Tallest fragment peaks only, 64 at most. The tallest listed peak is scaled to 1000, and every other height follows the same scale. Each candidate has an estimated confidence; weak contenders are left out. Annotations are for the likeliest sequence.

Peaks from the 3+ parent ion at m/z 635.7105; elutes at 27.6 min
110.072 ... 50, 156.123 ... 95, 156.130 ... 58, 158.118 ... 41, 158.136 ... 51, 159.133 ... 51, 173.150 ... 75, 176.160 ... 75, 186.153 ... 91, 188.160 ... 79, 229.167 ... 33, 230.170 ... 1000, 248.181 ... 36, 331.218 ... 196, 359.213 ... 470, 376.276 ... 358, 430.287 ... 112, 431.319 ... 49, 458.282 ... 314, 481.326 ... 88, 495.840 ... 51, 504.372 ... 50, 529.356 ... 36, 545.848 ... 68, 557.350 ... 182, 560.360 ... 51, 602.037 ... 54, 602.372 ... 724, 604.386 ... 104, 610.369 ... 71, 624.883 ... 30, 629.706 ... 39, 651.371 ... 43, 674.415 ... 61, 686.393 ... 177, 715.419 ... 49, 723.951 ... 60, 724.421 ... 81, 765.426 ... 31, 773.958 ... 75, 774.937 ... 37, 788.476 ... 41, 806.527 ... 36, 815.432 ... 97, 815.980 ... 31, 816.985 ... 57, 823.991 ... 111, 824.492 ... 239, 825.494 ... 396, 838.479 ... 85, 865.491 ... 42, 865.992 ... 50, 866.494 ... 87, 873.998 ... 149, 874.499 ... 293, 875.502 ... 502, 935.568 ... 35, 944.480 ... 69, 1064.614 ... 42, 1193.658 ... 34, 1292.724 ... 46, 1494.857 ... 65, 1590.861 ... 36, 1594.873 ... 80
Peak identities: 230.170: intact tag, 331.218: a1, 359.213: b1, 376.276: y1, 430.287: a2, 458.282: b2, 481.326: y3(2+), 529.356: a3, 545.848: y4(2+), 557.350: b3, 604.386: y2, 610.369: y5(2+), 629.706: parent-18(3+), 651.371: b7(2+), 686.393: b4, 715.419: y7-18(2+), 724.421: y7(2+), 765.426: b8(2+), 773.958: y8(2+), 815.432: b5, 944.480: b6
What it could be:
1. [TMT6plex]-EVVEEEK[TMT6plex]K[Succinyl]K[TMT6plex] (90%)
Mods: a TMT 6/10/11-plex tag on the N-terminus, a TMT 6/10/11-plex tag on K7, succinylation on K8 and a TMT 6/10/11-plex tag on K9 | Theoretical neutral mass: 1904.1075 Da | Bond coverage: 8 of 8 | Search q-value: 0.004 | Protein match: Myosin-binding protein C, fast-type (Mybpc2, Q5XKE0) | Location: 188-196 | Observed mass: 1904.110 Da | Residues whose order the peaks leave open: none

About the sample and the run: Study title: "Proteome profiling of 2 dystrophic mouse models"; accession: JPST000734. Species of origin: Mus musculus. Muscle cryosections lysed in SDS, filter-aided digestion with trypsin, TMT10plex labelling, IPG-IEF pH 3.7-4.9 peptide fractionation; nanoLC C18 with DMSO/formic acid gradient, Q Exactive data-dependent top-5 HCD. The sample: strain: C57BL/6 background; material: tibialis anterior muscle; health: mixed: healthy and Duchenne muscular dystrophy models; multiplexed genotypes: wild type, mdx, mdx52 (3 mice each); fraction: IEF fraction 41. Proteolysis: trypsin. Data were collected with HCD fragmentation on Q Exactive.